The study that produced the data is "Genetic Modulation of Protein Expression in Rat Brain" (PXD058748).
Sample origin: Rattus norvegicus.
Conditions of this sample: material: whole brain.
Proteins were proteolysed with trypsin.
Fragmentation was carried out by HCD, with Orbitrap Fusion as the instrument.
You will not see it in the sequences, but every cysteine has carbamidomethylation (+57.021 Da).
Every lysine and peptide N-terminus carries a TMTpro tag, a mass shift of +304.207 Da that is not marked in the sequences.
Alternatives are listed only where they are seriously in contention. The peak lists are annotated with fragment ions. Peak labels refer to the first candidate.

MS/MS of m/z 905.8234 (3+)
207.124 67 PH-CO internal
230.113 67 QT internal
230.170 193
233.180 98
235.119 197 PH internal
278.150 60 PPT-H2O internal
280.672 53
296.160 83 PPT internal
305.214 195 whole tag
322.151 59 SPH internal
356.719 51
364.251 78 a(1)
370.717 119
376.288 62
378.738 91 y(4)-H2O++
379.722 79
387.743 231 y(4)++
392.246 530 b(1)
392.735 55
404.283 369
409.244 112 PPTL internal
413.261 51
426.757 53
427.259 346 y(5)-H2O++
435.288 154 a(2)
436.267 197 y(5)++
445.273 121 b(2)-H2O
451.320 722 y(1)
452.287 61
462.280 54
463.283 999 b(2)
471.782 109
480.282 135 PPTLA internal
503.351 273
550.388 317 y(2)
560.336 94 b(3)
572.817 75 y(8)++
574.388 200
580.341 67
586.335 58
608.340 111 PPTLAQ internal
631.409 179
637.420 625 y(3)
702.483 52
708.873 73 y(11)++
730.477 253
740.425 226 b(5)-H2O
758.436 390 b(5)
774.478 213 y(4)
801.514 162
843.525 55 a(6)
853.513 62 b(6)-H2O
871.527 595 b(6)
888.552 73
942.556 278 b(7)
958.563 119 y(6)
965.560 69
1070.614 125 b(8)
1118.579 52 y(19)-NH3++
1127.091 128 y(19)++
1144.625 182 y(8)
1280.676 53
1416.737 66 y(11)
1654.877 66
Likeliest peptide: SAPPTLAQTQGSQGESPHSVK
Match confidence: 99%
Modifications: only the fixed ones; Formula: C104[13C]14H193N29[15N]4O39; Precursor mass error: -0.0 ppm; Backbone bonds with an ion: 15 of 20; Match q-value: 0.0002; Taxon: Rattus norvegicus